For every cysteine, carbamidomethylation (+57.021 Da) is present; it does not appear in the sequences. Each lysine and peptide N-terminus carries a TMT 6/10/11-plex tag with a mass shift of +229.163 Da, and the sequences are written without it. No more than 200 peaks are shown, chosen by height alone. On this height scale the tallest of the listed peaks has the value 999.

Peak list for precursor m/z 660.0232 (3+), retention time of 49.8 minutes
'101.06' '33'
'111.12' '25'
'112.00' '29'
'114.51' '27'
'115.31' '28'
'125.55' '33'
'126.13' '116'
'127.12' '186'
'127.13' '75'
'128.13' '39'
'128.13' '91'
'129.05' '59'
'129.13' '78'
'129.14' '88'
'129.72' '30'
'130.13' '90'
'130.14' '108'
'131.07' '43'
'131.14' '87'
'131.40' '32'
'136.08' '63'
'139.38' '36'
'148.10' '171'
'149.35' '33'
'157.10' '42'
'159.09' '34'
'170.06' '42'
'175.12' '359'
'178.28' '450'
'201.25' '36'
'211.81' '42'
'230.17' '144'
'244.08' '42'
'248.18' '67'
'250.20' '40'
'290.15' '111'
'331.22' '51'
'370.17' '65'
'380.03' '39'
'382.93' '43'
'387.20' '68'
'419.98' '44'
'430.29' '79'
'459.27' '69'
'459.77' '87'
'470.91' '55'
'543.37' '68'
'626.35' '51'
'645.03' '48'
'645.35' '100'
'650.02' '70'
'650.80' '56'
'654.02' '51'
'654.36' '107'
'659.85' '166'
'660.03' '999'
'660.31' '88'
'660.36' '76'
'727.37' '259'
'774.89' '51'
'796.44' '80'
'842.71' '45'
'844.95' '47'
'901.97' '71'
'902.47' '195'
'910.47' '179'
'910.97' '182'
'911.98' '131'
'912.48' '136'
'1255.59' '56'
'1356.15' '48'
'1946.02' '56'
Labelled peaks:
y1 +R	175.12
y2 +D	290.15
y3 +P	387.20
y7	727.37
y14^2	774.89
b1 +T	331.22
b2 +V	430.29
b3 +I	543.37
b9^2	626.35
b13^2	796.44
b15^2 +PD	902.47
y3-NH3	370.17
y12-NH3	1255.59
prec-H2O^3	654.02
prec^3	660.03
internal GV	157.10
immonium Y	136.08
cleaved tag	230.17
reporter ion	126.13
reporter ion	127.12
reporter ion	127.13
reporter ion	128.13
reporter ion	128.13
reporter ion	129.13
reporter ion	129.14
reporter ion	130.13
reporter ion	130.14
reporter ion	131.14
prec-H2O^3 13C	654.36
prec^3 13C	660.36
Sequence: TVIYSTNSRPSGVPDR - 0.90
Modified residues: only the fixed ones
Formula: C82[13C]4H141N24[15N]O28
Calculated monoisotopic mass: 1977.0482 Da
Measured neutral mass: 1977.048 Da
Residues whose order the peaks leave open: Y4-R9, P10-V13

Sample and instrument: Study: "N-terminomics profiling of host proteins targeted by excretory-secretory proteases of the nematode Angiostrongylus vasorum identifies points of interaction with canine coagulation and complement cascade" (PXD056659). Species in the dataset: Canis lupus familiaris and Angiostrongylus vasorum. Conditions of this sample: material: plasma (citrate); health: healthy; tmt channels: Angiostrongylus vasorum ESP-treated and PBS control, 5 dogs each; extract: post-polymer N-terminal peptides (TAILS). Protease for the digest: trypsin. Instrument: Orbitrap Fusion Lumos, HCD.